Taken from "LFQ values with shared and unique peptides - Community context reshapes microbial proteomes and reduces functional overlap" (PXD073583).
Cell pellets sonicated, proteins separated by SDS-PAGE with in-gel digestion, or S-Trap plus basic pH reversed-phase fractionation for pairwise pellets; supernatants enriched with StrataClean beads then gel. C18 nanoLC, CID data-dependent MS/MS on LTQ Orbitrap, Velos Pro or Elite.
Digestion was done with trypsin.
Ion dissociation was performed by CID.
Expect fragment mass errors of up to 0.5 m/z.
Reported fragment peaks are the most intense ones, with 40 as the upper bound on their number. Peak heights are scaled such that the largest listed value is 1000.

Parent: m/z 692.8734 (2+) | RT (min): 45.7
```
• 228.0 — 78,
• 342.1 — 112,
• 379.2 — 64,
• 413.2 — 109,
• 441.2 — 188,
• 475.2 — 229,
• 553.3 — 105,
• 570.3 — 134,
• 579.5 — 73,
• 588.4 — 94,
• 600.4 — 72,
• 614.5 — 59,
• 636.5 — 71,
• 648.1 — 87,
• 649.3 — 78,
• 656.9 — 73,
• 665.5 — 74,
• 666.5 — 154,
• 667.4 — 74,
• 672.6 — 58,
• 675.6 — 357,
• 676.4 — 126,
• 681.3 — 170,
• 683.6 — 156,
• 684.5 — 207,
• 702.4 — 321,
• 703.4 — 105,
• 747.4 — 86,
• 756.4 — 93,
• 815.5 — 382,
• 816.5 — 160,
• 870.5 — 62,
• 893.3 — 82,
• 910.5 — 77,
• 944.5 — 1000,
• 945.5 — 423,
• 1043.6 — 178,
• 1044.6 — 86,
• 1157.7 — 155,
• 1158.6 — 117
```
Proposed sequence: LNNVEINIDNVK [confident, 99%]
Mods: none | Theoretical neutral mass: 1383.7358 Da | Precursor mass error: -2.6 ppm | Matched intensity: 68% | Source protein: Chromosomal replication initiator protein DnaA (dnaA, A0A1M6C5L5) | Position in protein: 342-353 | Measured neutral mass: 1383.732 Da
Labelled peaks:
```
• 228.0 — 78 "none",
• 342.1 — 112 "b3",
• 379.2 — 64 "none",
• 413.2 — 109 "none",
• 441.2 — 188 "b4",
• 475.2 — 229 "y4",
• 553.3 — 105 "b5-NH3",
• 570.3 — 134 "b5",
• 579.5 — 73 "y10^2",
• 588.4 — 94 "y5",
• 600.4 — 72 "none",
• 614.5 — 59 "none",
• 636.5 — 71 "y11^2",
• 648.1 — 87 "none",
• 649.3 — 78 "none",
• 656.9 — 73 "none",
• 665.5 — 74 "b6-H2O",
• 666.5 — 154 "b6-NH3",
• 667.4 — 74 "b6-NH3 13C",
• 672.6 — 58 "none",
• 675.6 — 357 "none",
• 676.4 — 126 "none",
• 681.3 — 170 "none",
• 683.6 — 156 "none",
• 684.5 — 207 "none",
• 702.4 — 321 "y6",
• 703.4 — 105 "y6 13C",
• 747.4 — 86 "none",
• 756.4 — 93 "none",
• 815.5 — 382 "y7",
• 816.5 — 160 "y7 13C",
• 870.5 — 62 "none",
• 893.3 — 82 "none",
• 910.5 — 77 "b8",
• 944.5 — 1000 "y8",
• 945.5 — 423 "y8 13C",
• 1043.6 — 178 "y9",
• 1044.6 — 86 "y9 13C",
• 1157.7 — 155 "y10",
• 1158.6 — 117 "y10 13C"
```